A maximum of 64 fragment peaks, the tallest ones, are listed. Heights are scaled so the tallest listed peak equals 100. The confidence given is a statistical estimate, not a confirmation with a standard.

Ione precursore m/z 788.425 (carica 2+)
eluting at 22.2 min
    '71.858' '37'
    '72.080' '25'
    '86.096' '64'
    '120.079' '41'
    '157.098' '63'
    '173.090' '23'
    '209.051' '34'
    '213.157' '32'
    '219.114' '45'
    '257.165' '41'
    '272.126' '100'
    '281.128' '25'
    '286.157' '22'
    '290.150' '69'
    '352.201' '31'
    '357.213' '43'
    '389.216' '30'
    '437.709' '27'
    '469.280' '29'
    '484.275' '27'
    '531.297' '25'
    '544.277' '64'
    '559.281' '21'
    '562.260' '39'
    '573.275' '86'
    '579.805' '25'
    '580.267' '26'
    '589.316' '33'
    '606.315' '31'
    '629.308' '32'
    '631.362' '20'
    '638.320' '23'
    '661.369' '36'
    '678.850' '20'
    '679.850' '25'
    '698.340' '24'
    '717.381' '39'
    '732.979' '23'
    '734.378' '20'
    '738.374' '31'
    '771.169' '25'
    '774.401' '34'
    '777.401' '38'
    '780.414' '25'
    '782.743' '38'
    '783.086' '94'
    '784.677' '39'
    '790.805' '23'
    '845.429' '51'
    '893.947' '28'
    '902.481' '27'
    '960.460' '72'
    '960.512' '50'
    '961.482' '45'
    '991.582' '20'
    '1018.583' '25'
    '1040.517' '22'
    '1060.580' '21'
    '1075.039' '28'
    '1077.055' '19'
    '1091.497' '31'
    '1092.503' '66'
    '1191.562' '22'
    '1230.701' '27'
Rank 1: FAAVQVPIAVPADQK with a sodium ion in place of a proton (+21.982 Da); the site is not settled
Certainty: low, 40%
Next best: something unlisted (low, 60%)
Labelled peaks: [(72.080, "immonium V"), (86.096, "immonium L/I"), (120.079, "immonium F"), (219.114, "b2"), (290.150, "b3"), (389.216, "b4"), (562.260, "y5-H2O"), (580.267, "y5"), (960.512, "y9")]

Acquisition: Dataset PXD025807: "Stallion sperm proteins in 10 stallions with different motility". Sample origin: Equus caballus. Recorded for this sample: material: spermatozoa; method: reversed-phase UHPLC, positive ESI, Q-TOF, auto MS/MS, label-free. The proteins had been digested by trypsin. Fragmentation by CID.